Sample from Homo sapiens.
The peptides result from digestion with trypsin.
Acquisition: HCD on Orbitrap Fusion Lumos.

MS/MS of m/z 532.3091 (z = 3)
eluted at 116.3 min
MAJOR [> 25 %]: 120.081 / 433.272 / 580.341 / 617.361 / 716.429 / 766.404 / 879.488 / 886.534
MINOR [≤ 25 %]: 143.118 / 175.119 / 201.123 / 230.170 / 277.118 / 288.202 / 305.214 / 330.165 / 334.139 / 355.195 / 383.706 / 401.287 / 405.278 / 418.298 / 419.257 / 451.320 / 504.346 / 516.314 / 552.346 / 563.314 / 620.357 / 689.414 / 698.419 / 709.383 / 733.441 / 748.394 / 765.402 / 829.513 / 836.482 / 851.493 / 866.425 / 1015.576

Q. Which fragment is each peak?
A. 175.12 y1 +R, 288.20 y2 +I, 401.29 y3 +L, 516.31 y4 +D, 617.36 y5 +T, 716.43 y6 +V, 829.51 y7 +I, 886.53 y8 +G, 1015.58 y9 +E, 433.27 b1 +[+304.2071]-Q, 580.34 b2 +F, 709.38 b3 +E, 766.40 b4 +G, 879.49 b5 +I, 698.42 y6-H2O, 563.31 b2-NH3, 748.39 b4-H2O, 405.28 a1, 552.35 a2, 851.49 a5, 201.12 int. VT, 277.12 int. FE, 330.17 int. TDL, 334.14 int. FEG, 120.08 immonium F, 305.21 intact tag

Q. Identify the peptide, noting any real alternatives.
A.
1. [+304.2071]-QFEGIVTDLIR: 99%

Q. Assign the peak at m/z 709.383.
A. mz=709.383; ion=b3; description=the first 3 residues (QFE), charge 1+

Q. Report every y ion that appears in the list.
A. y1, y2, y3, y4, y5, y6, y7, y8 and y9.

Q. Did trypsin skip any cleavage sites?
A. No.